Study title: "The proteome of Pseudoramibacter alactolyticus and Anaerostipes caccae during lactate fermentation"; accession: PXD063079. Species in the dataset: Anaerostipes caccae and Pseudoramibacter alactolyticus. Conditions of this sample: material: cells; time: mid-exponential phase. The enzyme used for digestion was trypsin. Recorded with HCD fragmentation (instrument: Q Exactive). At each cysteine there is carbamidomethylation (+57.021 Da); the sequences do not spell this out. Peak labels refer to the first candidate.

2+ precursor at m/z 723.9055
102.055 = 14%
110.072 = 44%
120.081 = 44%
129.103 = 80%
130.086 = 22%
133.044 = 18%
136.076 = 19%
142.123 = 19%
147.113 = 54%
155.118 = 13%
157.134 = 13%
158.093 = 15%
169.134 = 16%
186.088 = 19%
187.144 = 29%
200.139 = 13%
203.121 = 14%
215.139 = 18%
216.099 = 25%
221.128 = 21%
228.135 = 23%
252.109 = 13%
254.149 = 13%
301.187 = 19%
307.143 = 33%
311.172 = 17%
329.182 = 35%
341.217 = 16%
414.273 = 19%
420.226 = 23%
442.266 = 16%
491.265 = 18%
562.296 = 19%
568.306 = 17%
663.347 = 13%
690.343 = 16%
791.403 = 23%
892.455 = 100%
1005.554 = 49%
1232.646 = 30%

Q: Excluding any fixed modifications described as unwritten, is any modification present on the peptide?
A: No, there is none to report.

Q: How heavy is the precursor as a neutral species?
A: 1445.796 Da, which is the difference m/z − 1.00728 multiplied by 2.

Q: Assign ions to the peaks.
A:
147.11 y1 +K
307.14 y2 +C
420.23 y3 +L
491.27 y4 +A
562.30 y5 +A
663.35 y6 +T
791.40 y7 +Q
892.46 y8 +T
1005.55 y9 +I
215.14 b2 +LT
329.18 b4 +GG
442.27 b5 +L
129.10 y1-H2O
130.09 y1-NH3
254.15 b3-H2O
311.17 b4-H2O
187.14 a2
301.19 a4
414.27 a5
216.10 int. TGG
228.14 int. GGL
341.22 int. GGLI
133.04 immonium C(cam)

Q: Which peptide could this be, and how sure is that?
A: LTGGLITQTAALCK, 99%

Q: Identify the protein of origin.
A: Thiamine pyrophosphate enzyme, central domain protein (ANACAC_03486, B0MIN1, Anaerostipes caccae), residues 414 to 427.